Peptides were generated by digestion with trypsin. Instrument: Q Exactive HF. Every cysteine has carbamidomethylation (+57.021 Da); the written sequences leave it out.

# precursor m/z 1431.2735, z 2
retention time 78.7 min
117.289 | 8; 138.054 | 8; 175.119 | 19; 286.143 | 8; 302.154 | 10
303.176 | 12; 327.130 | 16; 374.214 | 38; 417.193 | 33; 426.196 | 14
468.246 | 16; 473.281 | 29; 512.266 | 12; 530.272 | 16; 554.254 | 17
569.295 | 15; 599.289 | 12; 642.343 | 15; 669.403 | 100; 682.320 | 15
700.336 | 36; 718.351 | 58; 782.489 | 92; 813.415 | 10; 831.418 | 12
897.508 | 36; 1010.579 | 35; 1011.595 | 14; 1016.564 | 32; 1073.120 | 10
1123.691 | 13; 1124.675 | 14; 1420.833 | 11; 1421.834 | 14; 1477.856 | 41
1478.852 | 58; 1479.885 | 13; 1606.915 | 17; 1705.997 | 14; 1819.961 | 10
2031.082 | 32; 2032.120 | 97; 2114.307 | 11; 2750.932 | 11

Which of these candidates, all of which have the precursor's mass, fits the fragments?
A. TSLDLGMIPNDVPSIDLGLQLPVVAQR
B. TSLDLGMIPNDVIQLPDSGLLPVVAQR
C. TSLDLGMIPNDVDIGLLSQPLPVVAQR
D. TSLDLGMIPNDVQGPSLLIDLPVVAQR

Option D, TSLDLGMIPNDVQGPSLLIDLPVVAQR.

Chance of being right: 99%
Interpreted peaks:
175.12: y1
302.15: int(LGM)
303.18: y2
327.13: int(PND)
374.21: y3
417.19: b4
426.20: int(PNDV)
473.28: y4
512.27: b5-18
530.27: b5
554.25: int(PNDVQ)
569.30: b6-18
669.40: y6
700.34: b7-18
718.35: b7
782.49: y7
813.42: b8-18
831.42: b8
897.51: y8
1010.58: y9
1123.69: y10
1420.83: y13
1421.83: y13 iso1
1477.86: y14
1478.85: y14 iso1
2031.08: y19